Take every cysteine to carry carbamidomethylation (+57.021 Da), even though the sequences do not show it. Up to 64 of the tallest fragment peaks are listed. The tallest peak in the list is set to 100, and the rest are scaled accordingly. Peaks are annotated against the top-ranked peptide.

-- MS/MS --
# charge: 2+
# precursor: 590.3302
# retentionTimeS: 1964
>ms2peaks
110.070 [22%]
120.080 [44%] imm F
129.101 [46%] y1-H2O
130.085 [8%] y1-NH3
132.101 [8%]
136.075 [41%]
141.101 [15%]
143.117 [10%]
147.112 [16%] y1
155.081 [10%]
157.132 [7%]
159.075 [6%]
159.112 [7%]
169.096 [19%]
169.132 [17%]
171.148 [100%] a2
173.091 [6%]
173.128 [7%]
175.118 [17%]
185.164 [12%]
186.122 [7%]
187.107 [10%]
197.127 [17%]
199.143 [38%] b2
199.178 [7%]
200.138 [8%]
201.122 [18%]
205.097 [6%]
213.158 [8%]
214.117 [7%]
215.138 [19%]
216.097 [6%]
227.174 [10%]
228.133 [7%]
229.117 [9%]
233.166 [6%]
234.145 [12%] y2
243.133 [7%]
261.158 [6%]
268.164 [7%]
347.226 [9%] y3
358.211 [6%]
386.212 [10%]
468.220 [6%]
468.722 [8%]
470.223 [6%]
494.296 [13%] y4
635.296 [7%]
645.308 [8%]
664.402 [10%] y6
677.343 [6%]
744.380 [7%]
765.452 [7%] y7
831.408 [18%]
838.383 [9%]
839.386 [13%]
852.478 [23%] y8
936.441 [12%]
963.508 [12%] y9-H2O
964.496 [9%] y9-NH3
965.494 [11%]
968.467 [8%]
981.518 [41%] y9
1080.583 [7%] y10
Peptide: VVESTGLFLSK (prob. 90%)
Modified residues: none
Elemental formula: C54H90N12O17
Calculated mass: 1178.6547 Da
Precursor error: -7.5 ppm
Matched intensity: 44%
Cleavages seen: 9 of 10
Precursor neutral mass: 1178.646 Da
Cleavage: one end was not made by the enzyme
Stretches of unproven order: G6-L7

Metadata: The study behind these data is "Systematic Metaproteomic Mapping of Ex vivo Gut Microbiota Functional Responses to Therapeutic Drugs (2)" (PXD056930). The peptides result from digestion with trypsin. Spectra from Orbitrap Exploris 480, fragmentation method HCD.